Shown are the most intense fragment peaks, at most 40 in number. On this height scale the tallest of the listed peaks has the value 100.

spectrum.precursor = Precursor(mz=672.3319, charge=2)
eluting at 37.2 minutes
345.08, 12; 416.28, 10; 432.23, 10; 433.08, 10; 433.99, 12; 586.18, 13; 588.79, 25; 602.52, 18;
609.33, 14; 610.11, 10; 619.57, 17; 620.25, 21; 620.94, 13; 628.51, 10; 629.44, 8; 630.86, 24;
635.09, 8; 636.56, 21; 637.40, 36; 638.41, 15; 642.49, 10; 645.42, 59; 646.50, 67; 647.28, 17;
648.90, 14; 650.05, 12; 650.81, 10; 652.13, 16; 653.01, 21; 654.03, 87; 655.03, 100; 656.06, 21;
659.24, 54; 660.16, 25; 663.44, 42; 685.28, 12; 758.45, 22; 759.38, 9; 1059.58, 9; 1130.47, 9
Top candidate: VNADE[Carbamidomethyl]VGGEALGR - low, 45%; alternatively VNAD[Carbamidomethyl]EVGGEALGR - very low, 25%; alternatively other - very low, 30%
Measured neutral mass: 1342.649 Da
Peak identities for the leading candidate:
345.08, 12 [y3]; 416.28, 10 [y4]; 432.23, 10 [?]; 433.08, 10 [?]; 433.99, 12 [?]; 586.18, 13 [b5]; 588.79, 25 [?]; 602.52, 18 [y6];
609.33, 14 [?]; 610.11, 10 [?]; 619.57, 17 [?]; 620.25, 21 [?]; 620.94, 13 [?]; 628.51, 10 [?]; 629.44, 8 [?]; 630.86, 24 [?];
635.09, 8 [?]; 636.56, 21 [?]; 637.40, 36 [?]; 638.41, 15 [?]; 642.49, 10 [?]; 645.42, 59 [?]; 646.50, 67 [?]; 647.28, 17 [?];
648.90, 14 [?]; 650.05, 12 [?]; 650.81, 10 [?]; 652.13, 16 [?]; 653.01, 21 [?]; 654.03, 87 [?]; 655.03, 100 [?]; 656.06, 21 [?];
659.24, 54 [y7]; 660.16, 25 [y7 M+1]; 663.44, 42 [parent-H2O^2+]; 685.28, 12 [b6]; 758.45, 22 [y8]; 759.38, 9 [y8 M+1]; 1059.58, 9 [y10]; 1130.47, 9 [y11]

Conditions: The proteins underwent trypsin digestion. Acquired with CID fragmentation. Low-resolution MS/MS; allow 0.5 m/z on fragment masses.